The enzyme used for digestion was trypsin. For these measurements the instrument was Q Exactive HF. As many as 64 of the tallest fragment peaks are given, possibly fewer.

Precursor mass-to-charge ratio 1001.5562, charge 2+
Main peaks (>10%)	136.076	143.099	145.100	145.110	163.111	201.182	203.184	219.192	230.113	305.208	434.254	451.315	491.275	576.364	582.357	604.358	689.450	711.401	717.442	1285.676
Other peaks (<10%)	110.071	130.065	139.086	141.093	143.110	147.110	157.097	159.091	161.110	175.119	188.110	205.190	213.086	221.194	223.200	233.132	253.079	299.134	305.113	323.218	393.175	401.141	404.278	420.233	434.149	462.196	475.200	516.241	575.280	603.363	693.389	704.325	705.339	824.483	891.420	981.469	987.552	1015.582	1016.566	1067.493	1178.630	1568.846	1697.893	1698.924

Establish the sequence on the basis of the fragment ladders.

The precursor's neutral mass is 2001.098 Da, given m/z 1001.5562 and charge 2+.

y series read C-terminus first; origin at water plus a proton (19.018):
y1 451.315: +432.297 = K(+304.21)
y2 582.357: +131.042 = M
y3 711.401: +129.044 = E
y4 824.483: +113.082 = L/I
y5 987.552: +163.069 = Y
y ion 1285.676: +298.124 = an unread stretch
Delta mass, final y ion to intact peptide (MH+): 716.43 = an unread stretch

Reading the b ions from the N-terminus, with a proton (1.007) as the start:
b1 434.254: +433.247 = E with the terminal +304.21
b2 491.275: +57.021 = G
b3 604.358: +113.083 = L/I
b4 717.442: +113.084 = L/I
b ion 1178.630: +461.188 = an unread stretch

These singly charged ions give only part of the sequence: [iTRAQ8plex]-EGLL[298.124]YLEMK[iTRAQ8plex]. L = Leu or Ile.

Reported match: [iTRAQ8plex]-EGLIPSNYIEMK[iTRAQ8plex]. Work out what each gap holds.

PSN accounts for the 298.124 gap (calc. 298.128).
Peptide mass: 2001.107 Da (calculated).

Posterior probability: 0.99
What each peak is:
Y immonium: 136.08
internal PSN: 299.13
b1: 434.25
y1: 451.32
internal PSNY: 462.20
b2: 491.28
internal PSNYI: 575.28
a3: 576.36
y2: 582.36
b3: 604.36
a4: 689.45
y3-H2O: 693.39
internal PSNYIE: 704.33
y3: 711.40
b4: 717.44
y4: 824.48
y5: 987.55
b8: 1178.63
y8: 1285.68
y11: 1568.85